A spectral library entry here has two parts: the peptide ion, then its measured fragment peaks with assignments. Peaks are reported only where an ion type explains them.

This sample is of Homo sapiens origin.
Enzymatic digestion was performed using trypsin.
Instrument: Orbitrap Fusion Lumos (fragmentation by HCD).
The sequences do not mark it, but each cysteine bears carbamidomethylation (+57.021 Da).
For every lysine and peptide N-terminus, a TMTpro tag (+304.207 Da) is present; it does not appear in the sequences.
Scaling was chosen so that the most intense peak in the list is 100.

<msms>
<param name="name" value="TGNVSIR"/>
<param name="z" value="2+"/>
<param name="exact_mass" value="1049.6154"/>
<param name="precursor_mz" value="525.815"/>
<m_z>158.0921 175.1186 271.1761 305.2140 358.2083 375.2341 378.2668 406.2616 516.8096 577.3260 645.3646 648.3998 676.3943 745.4160 763.4261 848.5146 858.5002 876.5110</m_z>
<intensity>12 79 13 30 11 9 14 100 24 44 12 12 32 24 62 7 13 10</intensity>
<annotation>"y1-NH3" "y1" "y2-NH3" "cleaved tag" "y3-NH3" "y3" "a1" "b1" "prec-H2O^2" "b3" "y6" "a4" "b4" "b5-H2O" "b5" "a6" "b6-H2O" "b6"</annotation>
</msms>
Posterior probability: 0.95

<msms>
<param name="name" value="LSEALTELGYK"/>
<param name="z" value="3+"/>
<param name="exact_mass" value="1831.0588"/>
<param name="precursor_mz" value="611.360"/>
<m_z>136.0754 197.1280 203.1023 213.0865 215.1386 231.0970 305.2140 307.6946 418.2979 451.3194 505.3301 614.3824 634.3725 671.4039 687.3983 705.4093 784.4878 818.4930 901.5299 913.5296 919.5398 1030.5726 1048.5823 1218.6855</m_z>
<intensity>12 9 3 7 4 9 6 4 9 67 5 44 29 100 4 76 18 36 18 5 9 8 23 3</intensity>
<annotation>"immonium Y" "internal LT-H2O" "internal TE-CO" "internal TE-H2O" "internal LT" "internal TE" "cleaved tag" "y2^2" "b1" "y1" "b2" "y2" "b3" "y3" "b4-H2O" "b4" "y4" "b5" "b6-H2O" "y5" "b6" "b7-H2O" "b7" "b9"</annotation>
</msms>
Posterior probability: 0.99

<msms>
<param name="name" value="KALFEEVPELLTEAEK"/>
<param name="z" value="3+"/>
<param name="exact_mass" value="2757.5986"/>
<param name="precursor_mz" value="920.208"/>
<m_z>120.0806 227.1022 305.2138 340.1863 451.3195 461.3221 534.8561 580.3621 599.3774 651.3983 663.8988 713.4328 737.5147 780.4417 826.4803 881.4885 883.0213 981.0838 994.5735 1089.6552 1326.7867 1333.7507 1425.8550 1432.8157</m_z>
<intensity>6 8 10 14 52 11 10 17 13 21 100 81 6 15 27 30 6 6 15 6 16 31 19 4</intensity>
<annotation>"immonium F" "internal PE" "cleaved tag" "internal PEL" "y1" "b3^2" "b4^2" "y2" "b5^2" "y3" "b6^2" "b7^2" "b1" "y4" "b9^2" "y5" "b10^2" "b12-H2O^2" "y6" "y7-H2O" "b6" "y9" "b7" "y10"</annotation>
</msms>
Posterior probability: 0.99

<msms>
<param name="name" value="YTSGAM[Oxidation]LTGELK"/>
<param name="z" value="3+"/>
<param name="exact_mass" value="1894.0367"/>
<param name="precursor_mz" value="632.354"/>
<m_z>215.1384 288.1184 305.2137 451.3192 468.2768 564.4030 569.3243 656.3561 693.4456 713.3774 750.4667 756.4203 784.4145 851.5135 867.4508 931.4494 964.5978 1044.5341</m_z>
<intensity>6 8 9 100 7 58 7 6 14 29 63 6 73 28 8 55 7 9</intensity>
<annotation>"internal LT" "internal TGE" "cleaved tag" "y1" "b1" "y2" "b2" "b3" "y3" "b4" "y4" "a5" "b5" "y5" "b6-CH4SO" "b6" "y6" "b7"</annotation>
</msms>
Posterior probability: 0.99